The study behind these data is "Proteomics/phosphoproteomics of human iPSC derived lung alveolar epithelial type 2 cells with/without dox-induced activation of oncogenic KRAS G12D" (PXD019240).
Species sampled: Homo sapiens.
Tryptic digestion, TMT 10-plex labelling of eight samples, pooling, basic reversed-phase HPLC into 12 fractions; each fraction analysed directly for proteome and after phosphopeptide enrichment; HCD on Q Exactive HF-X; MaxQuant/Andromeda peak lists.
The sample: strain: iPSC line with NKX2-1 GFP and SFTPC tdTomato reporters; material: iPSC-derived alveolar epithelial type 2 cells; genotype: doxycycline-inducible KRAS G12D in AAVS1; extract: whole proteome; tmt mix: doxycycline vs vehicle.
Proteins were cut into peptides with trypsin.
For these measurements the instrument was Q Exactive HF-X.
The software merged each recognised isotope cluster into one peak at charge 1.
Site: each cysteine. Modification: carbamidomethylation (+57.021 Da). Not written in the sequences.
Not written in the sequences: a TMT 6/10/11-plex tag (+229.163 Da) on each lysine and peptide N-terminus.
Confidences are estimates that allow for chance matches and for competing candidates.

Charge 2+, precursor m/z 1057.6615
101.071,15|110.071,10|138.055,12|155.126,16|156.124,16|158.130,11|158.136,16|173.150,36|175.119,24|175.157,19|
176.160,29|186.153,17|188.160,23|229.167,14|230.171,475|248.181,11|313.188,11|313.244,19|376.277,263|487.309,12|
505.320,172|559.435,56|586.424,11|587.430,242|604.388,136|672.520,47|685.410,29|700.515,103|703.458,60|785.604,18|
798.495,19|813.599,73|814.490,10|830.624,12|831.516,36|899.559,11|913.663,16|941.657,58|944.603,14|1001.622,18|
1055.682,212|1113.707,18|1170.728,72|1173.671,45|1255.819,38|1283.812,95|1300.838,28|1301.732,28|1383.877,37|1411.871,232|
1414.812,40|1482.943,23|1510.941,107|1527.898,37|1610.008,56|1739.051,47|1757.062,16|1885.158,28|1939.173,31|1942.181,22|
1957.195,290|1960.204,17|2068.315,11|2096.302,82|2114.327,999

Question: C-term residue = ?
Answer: K, that is, lysine.

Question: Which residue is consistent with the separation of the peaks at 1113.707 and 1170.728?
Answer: They sit 57.021 apart, and that matches glycine (G) (residue mass 57.021).

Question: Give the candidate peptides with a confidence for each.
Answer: KILQDGGLQVVEK (almost certain)

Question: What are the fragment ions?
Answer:
imm(Q)	101.071
intact tag	230.171
y1	376.277
y2-H2O	487.309
y2	505.320
a1	559.435
b1	587.430
y3	604.388
a2	672.520
b2	700.515
y4	703.458
a3	785.604
b3	813.599
y5-NH3	814.490
y5	831.516
a4	913.663
b4	941.657
y6	944.603
y7	1001.622
b6	1113.707
b7	1170.728
y9	1173.671
a8	1255.819
b8	1283.812
y10	1301.732
a9	1383.877
b9	1411.871
y11	1414.812
a10	1482.943
b10	1510.941
y12	1527.898
b11	1610.008
b12	1739.051
precursor	2114.327

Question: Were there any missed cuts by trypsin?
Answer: The peptide has 1, after K1.

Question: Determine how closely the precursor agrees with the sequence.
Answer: Calculated m/z 1057.6612 implies an error of +0.2 ppm.